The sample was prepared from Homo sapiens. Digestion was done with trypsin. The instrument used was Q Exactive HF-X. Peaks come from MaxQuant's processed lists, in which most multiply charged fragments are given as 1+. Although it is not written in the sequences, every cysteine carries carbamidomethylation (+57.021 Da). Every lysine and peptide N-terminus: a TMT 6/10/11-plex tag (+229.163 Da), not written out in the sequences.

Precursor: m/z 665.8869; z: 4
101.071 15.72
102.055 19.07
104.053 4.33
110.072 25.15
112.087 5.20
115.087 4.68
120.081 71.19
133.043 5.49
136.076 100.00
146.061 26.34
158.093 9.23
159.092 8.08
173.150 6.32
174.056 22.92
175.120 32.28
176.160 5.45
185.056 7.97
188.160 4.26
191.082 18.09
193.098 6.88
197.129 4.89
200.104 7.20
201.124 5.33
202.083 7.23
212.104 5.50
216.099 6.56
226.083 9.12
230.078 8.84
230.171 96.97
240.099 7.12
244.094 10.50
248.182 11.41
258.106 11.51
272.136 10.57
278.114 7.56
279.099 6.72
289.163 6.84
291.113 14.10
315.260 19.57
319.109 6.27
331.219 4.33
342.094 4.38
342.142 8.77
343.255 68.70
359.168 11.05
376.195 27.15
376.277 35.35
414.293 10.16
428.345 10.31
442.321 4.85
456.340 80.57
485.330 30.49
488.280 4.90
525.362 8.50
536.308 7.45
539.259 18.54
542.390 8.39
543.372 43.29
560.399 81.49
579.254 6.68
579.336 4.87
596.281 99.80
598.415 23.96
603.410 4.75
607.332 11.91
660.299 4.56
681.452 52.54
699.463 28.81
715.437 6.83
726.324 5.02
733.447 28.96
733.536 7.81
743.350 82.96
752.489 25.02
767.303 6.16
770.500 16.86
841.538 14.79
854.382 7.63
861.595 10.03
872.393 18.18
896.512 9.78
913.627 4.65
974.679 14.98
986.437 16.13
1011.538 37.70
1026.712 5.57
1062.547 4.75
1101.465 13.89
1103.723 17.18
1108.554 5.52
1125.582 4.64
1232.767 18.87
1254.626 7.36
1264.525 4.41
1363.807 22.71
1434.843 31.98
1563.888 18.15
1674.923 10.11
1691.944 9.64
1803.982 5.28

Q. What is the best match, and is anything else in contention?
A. LAALTAAQQEAMEELQKK
P(correct): 0.99
Runners-up: nothing close

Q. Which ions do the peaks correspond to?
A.
101.071	imm(Q)
102.055	imm(E)
104.053	imm(M)
230.171	tag ion
315.260	a(1)
343.255	b(1)
376.277	y(1)
414.293	b(2)
485.330	b(3)
598.415	b(4)
681.452	b(5)-18
699.463	b(5)
733.536	y(2)
752.489	b(6)-18
770.500	b(6)
841.538	b(7)
861.595	y(3)
974.679	y(4)
1103.723	y(5)
1232.767	y(6)
1363.807	y(7)
1434.843	y(8)
1563.888	y(9)
1674.923	y(10)-17
1691.944	y(10)

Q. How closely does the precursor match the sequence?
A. The calculated value is m/z 665.8870, and the resulting error is -0.1 ppm.